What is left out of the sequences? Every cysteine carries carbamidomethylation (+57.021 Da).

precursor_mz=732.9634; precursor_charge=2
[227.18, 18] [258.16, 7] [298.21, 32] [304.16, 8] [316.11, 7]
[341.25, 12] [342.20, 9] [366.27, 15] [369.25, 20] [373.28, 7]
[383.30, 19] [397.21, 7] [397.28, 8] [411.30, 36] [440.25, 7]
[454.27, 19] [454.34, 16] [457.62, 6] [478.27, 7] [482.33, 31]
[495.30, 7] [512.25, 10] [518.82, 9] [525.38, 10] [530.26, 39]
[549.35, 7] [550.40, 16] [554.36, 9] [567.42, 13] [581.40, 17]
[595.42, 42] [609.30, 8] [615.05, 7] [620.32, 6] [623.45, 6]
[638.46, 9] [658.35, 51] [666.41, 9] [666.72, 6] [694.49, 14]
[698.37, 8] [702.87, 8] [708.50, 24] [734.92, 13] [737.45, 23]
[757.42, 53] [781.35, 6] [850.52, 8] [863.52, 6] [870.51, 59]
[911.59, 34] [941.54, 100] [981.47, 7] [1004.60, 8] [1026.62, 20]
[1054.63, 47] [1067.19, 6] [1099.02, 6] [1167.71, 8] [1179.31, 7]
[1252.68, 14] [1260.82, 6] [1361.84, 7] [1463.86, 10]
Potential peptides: {"LLALLALVKPEVW": "99%"}
Formula: C73H121N15O16 | Theoretical neutral mass: 1463.9116 Da | Matched intensity: 57% | Bond coverage: 10 of 12 | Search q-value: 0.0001 | Taxon: Mus musculus | Measured neutral mass: 1463.912 Da | Specificity: one end was not made by the enzyme | Residues whose order the peaks leave open: P10-E11
Annotated peaks: 304.16 y2, 530.26 y4, 658.35 y5, 757.42 y6, 870.51 y7, 941.54 y8, 1054.63 y9, 1167.71 y10, 227.18 b2, 298.21 b3, 411.30 b4, 595.42 b6, 708.50 b7, 1260.82 b12, 512.25 y4-H2O, 518.82 y9-H2O 2+, 567.42 a6, 341.25 int. LVK, 369.25 int. ALLA, 397.28 int. LALV, 454.27 int. VKPE

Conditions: Species sampled: Mus musculus. The study examines the role of Lima1 in mouse embryos and pluripotent stem cells, including its control by the naive pluripotency circuit and its function in membrane blebbing and mitochondrial energetics. This proteomics dataset identifies potential Lima1 interactors by proximity-dependent biotinylation followed by enrichment of biotinylated peptides. Sample details: treatment: proximity-dependent biotinylation of Lima1 interactors; extract: anti-biotin antibody enrichment of biotinylated peptides. Proteolysis: trypsin. What were the spectra measured on? timsTOF Pro. Multiply charged fragments may be listed at their singly charged m/z, since the data were charge-deconvoluted.